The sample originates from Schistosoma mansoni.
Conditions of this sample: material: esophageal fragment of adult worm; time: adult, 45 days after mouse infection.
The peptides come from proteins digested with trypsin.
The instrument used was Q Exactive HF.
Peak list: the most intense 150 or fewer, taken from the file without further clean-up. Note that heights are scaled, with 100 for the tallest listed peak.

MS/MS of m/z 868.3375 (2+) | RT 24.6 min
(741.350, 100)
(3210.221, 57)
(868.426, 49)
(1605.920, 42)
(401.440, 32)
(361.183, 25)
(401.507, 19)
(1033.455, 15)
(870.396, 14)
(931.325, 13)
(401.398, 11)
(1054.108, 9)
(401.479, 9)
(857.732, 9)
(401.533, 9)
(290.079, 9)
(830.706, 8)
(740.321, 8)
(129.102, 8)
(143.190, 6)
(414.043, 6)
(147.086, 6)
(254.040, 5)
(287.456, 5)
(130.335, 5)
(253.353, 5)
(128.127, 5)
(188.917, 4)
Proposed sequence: C(cam)EM(ox)EHYEPPADEGR
How sure: very likely
Calculated monoisotopic mass: 1734.6614 Da
Error: -0.5 ppm
Share of listed intensity explained: 36%
Bonds covered: 5 of 13
Observed mass: 1734.660 Da
Order taken from the database: C1-E2, M3-H5, P8-D11, E12-R14
Fragment ions: 290.079 (b2), 361.183 (y3), 741.350 (y7), 870.396 (y8), 931.325 (b7-CH4SO), 1033.455 (y9)